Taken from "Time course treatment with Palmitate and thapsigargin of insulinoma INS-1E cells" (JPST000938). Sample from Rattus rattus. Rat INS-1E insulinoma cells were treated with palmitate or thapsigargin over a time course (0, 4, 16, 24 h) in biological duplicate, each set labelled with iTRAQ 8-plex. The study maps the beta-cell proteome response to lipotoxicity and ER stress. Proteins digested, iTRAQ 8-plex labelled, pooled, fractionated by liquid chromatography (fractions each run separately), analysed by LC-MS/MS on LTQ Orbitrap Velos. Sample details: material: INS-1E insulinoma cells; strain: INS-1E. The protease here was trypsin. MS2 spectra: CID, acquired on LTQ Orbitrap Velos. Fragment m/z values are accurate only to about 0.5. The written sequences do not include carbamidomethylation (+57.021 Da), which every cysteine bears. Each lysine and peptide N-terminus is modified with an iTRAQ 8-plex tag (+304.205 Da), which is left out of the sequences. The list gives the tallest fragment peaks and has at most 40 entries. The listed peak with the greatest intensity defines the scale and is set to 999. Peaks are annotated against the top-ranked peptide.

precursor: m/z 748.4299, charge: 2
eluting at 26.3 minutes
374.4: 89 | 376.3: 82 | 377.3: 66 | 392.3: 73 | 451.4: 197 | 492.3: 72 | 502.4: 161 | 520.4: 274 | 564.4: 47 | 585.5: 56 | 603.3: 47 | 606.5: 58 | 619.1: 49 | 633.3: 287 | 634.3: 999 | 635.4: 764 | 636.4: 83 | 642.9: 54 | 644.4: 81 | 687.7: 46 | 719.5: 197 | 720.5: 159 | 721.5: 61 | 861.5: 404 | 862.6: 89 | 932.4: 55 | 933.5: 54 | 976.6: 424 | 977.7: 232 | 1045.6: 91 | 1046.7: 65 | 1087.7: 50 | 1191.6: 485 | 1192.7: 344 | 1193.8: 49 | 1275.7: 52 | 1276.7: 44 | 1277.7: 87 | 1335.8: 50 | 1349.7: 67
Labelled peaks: [(451.4, "y1"), (564.4, "y2"), (976.6, "y6"), (392.3, "b1"), (520.4, "b2"), (861.5, "b5"), (932.4, "b6"), (1045.6, "b7"), (1087.7, "y7-NH3"), (502.4, "b2-H2O"), (492.3, "a2"), (977.7, "y6+i"), (1046.7, "b7+i")]
Proposed peptides:
* SQPEDALK	98%
PTMs: only the fixed ones
Formula: C51[13C]14H110N16[15N]2O21
Cleavages seen: 5 of 7
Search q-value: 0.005
Source protein: Enhancer trap locus 4 (Etl4, A0A8I6GEH8)
Neutral mass: 1494.845 Da
Order taken from the database: P3-D5